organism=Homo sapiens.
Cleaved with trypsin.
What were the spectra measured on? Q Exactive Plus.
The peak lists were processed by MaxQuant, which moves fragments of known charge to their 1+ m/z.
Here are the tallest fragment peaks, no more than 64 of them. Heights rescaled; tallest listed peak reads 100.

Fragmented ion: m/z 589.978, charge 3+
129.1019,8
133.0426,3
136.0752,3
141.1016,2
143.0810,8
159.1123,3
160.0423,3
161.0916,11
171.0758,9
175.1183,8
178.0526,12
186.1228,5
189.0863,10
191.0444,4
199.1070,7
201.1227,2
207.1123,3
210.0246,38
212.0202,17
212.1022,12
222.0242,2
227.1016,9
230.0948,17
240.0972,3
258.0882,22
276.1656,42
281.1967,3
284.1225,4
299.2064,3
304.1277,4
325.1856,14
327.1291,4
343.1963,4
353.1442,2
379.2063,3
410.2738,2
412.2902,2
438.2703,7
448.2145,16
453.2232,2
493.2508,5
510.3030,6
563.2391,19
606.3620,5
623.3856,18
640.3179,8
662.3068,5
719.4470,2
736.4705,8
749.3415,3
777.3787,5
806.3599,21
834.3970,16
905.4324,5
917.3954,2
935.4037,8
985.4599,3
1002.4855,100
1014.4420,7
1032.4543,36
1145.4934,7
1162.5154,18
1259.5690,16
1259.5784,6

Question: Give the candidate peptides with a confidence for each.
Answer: GKIPNLLPEGSVDGDTR [secure, 99%]

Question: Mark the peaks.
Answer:
175.1183 → y1
276.1656 → y2
448.2145 → y4
563.2391 → y5
662.3068 → y6
749.3415 → y7
806.3599 → y8
935.4037 → y9
1032.4543 → y10
186.1228 → b2
299.2064 → b3
510.3030 → b5
623.3856 → b6
736.4705 → b7
917.3954 → y9-H2O
1014.4420 → y10-H2O
281.1967 → b3-H2O
141.1016 → b3-H2O^2
606.3620 → b6-NH3
719.4470 → b7-NH3
284.1225 → internal-PEG
325.1856 → internal-IPN
438.2703 → internal-IPNL

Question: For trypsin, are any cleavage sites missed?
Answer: 1 found, after K2.